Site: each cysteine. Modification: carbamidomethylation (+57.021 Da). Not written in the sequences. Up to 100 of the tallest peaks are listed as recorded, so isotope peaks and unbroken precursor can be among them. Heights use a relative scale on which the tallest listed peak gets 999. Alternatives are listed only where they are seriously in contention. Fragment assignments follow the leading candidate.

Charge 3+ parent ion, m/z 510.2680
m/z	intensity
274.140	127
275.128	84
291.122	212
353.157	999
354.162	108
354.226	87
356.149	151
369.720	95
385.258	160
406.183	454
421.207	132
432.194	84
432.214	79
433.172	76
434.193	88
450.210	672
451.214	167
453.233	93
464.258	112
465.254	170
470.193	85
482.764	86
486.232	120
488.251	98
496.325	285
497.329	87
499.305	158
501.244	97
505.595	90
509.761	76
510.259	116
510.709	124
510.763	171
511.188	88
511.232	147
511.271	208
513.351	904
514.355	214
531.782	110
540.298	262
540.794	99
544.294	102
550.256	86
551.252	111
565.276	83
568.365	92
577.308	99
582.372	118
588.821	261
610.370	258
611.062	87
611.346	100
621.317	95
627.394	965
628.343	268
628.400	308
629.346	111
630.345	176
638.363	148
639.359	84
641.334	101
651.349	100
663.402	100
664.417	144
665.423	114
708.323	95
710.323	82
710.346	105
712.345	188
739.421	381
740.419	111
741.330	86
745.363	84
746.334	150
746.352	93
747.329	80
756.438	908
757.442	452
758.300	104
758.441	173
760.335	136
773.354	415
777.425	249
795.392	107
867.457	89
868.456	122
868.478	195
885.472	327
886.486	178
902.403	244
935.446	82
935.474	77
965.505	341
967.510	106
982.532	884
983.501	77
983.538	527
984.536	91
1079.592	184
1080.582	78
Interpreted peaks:
  274.140 b5++
  353.157 b3+
  354.162 b3+ isotope
  369.720 y6-H2O++
  421.207 PPPE internal
  432.194 b4-H2O+
  450.210 b4+
  451.214 b4+ isotope
  482.764 y8-H2O++
  496.325 y4-NH3+
  497.329 y4-NH3+ isotope
  513.351 y4+
  514.355 y4+ isotope
  531.782 y9-NH3++
  540.298 y9++
  588.821 y10++
  610.370 y5-NH3+
  627.394 y5+
  628.400 y5+ isotope
  630.345 y11-H2O++
  739.421 y6-NH3+
  740.419 y6-NH3+ isotope
  745.363 a7+
  756.438 y6+
  757.442 y6+ isotope
  758.441 y6+ 2nd isotope
  773.354 b7+
  867.457 y7-H2O+
  868.456 y7-NH3+
  885.472 y7+
  902.403 b8+
  965.505 y8-NH3+
  982.532 y8+
  983.538 y8+ isotope
  984.536 y8+ 2nd isotope
  1079.592 y9+
Proposed peptide: HNTPPPEENPLRK, very strong
Elemental formula: C66H105N21O21; Calculated mass: 1527.7794 Da; Error: +1.8 ppm; Matched intensity: 60%; Precursor neutral mass: 1527.782 Da; Order taken from the database: H1-T3, P10-K13

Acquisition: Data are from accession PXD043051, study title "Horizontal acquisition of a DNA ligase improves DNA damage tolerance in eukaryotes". Species: Adineta vaga. Recorded for this sample: material: whole animal soluble protein extract. Digestion: trypsin. Instrument | timsTOF Pro.